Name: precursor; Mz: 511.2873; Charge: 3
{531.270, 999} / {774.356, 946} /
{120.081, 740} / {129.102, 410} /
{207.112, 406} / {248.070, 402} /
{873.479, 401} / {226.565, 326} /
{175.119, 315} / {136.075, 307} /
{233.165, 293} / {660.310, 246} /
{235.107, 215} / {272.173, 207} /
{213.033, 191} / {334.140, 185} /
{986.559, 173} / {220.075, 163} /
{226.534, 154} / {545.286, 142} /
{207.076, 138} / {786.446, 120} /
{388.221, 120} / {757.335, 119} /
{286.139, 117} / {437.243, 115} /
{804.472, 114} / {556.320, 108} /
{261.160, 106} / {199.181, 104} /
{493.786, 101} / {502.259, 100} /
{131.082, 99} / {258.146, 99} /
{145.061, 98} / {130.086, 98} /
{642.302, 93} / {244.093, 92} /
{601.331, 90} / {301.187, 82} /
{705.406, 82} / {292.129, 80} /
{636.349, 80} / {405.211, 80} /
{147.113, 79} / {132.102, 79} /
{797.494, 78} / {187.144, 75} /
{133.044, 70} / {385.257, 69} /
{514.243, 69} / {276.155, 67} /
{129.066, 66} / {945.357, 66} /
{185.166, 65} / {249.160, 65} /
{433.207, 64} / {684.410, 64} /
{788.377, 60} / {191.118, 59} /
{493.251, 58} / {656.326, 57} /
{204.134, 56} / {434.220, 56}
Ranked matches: {"IFADVISGKVNPSGK": "99%"}
PTMs: none | Elemental formula: C69H114N18O21 | Cleavages seen: 9 of 14 | Protein: Beta-glucosidase-like glycosyl hydrolase (Ferpe_0440, H9UAN7) | Neutral mass: 1530.840 Da
Ion assignments:
147.11 y1
204.13 y2
388.22 y4
502.26 y5
601.33 y6
786.45 y8
873.48 y9
437.24 y9++
986.56 y10
493.79 y10++
636.35 y13++
261.16 b2
129.10 y1-H2O
130.09 y1-NH3
233.17 a2
258.15 internal-ISG
286.14 internal-ADV
334.14 internal-FAD
433.21 internal-FADV
120.08 imm. F

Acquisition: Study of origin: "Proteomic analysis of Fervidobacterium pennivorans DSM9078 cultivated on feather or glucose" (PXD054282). Source organism: Fervidobacterium pennivorans DSM 9078. Sample conditions: strain: DSM 9078; genome: CP003260. Digestion was done with trypsin. MS/MS acquired on Orbitrap Exploris 480.